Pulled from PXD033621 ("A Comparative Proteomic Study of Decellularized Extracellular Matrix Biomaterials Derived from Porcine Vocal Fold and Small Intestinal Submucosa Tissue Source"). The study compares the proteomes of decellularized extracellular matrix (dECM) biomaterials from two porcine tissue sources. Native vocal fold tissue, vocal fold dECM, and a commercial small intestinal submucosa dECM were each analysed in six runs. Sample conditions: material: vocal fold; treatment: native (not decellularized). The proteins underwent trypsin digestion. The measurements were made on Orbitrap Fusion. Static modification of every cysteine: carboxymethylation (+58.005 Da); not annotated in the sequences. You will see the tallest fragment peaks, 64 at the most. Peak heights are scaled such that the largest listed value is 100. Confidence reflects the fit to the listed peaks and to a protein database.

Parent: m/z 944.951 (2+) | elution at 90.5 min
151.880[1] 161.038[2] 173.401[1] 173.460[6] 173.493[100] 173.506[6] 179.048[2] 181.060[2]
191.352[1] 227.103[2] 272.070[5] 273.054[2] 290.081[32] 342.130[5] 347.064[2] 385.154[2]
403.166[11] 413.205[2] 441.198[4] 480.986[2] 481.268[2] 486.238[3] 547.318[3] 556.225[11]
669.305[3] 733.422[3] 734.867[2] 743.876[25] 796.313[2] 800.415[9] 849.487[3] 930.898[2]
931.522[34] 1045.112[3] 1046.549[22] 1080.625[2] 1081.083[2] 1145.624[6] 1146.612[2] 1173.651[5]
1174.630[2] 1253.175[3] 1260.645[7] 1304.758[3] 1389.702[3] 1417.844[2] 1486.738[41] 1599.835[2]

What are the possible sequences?
CQLPEDVDPTSVTSALR, high, 99%

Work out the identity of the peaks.
y14 1486.738
y9 931.522
b2 290.081
y14^2 743.876
y10 1046.549
internal PEDVD 556.225
b3 403.166
y15^2 800.415
y12 1260.645
y11 1145.624
b2-H2O 272.070
internal PED 342.130
internal PEDV 441.198
y5 547.318
y7 733.422
y13 1389.702
internal PE 227.103
y14-H2O^2 734.867
y15 1599.835
internal VDPT 413.205
b2-NH3 273.054
b3-H2O 385.154